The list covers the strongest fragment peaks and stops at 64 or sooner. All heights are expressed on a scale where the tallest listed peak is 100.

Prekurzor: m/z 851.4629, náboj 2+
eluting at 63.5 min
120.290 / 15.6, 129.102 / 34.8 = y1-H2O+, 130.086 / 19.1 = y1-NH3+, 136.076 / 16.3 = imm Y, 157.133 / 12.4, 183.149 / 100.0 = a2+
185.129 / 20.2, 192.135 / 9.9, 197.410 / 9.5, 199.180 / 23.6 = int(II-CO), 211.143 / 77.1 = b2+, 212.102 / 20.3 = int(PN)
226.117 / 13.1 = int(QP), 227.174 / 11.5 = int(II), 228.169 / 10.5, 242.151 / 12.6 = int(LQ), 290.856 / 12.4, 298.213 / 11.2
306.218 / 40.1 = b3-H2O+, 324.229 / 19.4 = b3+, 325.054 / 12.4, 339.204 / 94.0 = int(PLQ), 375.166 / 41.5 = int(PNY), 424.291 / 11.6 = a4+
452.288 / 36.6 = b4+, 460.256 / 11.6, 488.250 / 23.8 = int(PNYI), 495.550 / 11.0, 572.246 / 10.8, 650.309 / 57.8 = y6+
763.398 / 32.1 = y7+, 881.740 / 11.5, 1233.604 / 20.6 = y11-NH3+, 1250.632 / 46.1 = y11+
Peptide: IPLQPNYIISQSSNK - 90%
Elemental formula: C76H124N20O24; Monoisotopic mass: 1700.9097 Da; Error: +0.9 ppm; Organism: Priestia megaterium; Precursor neutral mass: 1700.911 Da; Residues whose order the peaks leave open: I1-P2, P5-I8, S10-K15

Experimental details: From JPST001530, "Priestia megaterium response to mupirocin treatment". The sample analysed here came from Priestia megaterium NBRC 15308 = ATCC 14581. The sample: strain: NBRC 15308 (ATCC 14581). The sample was digested using trypsin. What were the spectra measured on? Q Exactive.